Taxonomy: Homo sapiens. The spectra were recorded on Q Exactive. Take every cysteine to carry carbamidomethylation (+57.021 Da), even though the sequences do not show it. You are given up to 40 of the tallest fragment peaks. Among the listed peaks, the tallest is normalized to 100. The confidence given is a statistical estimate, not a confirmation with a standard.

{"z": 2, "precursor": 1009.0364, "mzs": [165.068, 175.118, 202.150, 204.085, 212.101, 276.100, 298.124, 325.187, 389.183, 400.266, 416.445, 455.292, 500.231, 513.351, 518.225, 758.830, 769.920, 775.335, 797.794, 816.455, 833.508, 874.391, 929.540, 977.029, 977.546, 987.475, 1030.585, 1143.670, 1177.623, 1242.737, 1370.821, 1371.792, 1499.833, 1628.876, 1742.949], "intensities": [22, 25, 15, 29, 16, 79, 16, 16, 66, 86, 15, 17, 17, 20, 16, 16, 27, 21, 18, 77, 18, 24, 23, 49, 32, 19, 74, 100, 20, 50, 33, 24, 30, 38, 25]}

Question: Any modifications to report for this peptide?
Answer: Yes, it carries oxidation on M1.

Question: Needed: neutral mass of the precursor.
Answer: (m/z − 1.00728) × 2 = 2016.058 Da.

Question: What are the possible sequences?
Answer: M(+15.99)QLEEQVLTISSEIPKR (near certain)

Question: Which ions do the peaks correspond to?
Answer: 175.12 is y1, 400.27 is y3, 513.35 is y4, 816.46 is y7, 929.54 is y8, 1030.59 is y9, 1143.67 is y10, 1242.74 is y11, 1499.83 is y13, 1628.88 is y14, 276.10 is b2, 389.18 is b3, 518.23 is b4, 775.34 is b6, 874.39 is b7, 987.48 is b8, 212.10 is b2-CH4SO, 325.19 is b3-CH4SO, 977.03 is precursor-CH4SO++, 500.23 is internal QLEE, 977.55 is precursor-CH4SO++ M+1